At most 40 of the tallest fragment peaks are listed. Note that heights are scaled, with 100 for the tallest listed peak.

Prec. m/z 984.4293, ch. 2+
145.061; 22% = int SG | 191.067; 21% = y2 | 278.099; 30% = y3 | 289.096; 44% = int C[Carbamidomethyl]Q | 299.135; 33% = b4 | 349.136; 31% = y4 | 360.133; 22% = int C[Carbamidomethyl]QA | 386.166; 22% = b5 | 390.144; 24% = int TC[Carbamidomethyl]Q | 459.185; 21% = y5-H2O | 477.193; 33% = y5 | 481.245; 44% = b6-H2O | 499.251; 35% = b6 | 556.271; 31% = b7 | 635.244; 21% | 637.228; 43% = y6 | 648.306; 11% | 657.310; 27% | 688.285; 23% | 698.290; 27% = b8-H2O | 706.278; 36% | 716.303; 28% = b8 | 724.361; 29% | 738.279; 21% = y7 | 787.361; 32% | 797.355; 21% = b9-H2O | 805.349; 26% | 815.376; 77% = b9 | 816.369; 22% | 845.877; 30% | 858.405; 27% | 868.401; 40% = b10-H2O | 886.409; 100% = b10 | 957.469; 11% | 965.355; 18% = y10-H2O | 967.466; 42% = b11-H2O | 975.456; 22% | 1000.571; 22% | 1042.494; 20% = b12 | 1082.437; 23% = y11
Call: PSGGSLGC[Carbamidomethyl]VAVGSTTC[Carbamidomethyl]QASGD
Reliability: confident
PTMs: carbamidomethylation on C8 and carbamidomethylation on C16 | Calculated mass: 1966.8361 Da | Precursor mass error: +4.1 ppm | Explained intensity: 72% | Cleavages seen: 14 of 20 | Species: Homo sapiens | Precursor neutral mass: 1966.844 Da

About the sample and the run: The origin of the sample is Homo sapiens. Sample conditions: material: colorectal tissue, microdissected cells (FFPE); clinical group: adenoma. Fragmentation | HCD.